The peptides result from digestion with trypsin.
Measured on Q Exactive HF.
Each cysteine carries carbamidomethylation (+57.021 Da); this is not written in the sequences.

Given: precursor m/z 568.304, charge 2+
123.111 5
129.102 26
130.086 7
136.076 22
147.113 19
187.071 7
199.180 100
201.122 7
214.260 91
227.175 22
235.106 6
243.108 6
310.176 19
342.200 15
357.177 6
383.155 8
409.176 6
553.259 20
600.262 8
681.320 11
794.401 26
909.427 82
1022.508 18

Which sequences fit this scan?
LLDLQNEYK
Posterior probability: 99%

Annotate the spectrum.
y1 at 147.113, y2 at 310.176, y4 at 553.259, y5 at 681.320, y6 at 794.401, y7 at 909.427, y8 at 1022.508, b2 at 227.175, b3 at 342.200, y1-H2O at 129.102, y1-NH3 at 130.086, a2 at 199.180, int QN at 243.108, int DLQ at 357.177, Imm-Y at 136.076

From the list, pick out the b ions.
b2 and b3.

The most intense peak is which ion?
The annotation at m/z 199.180 is a2, which stands for the first 2 residues (LL), charge 1+, minus CO.

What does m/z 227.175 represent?
The identity of the m/z 227.175 peak is b2: the first 2 residues (LL), charge 1+.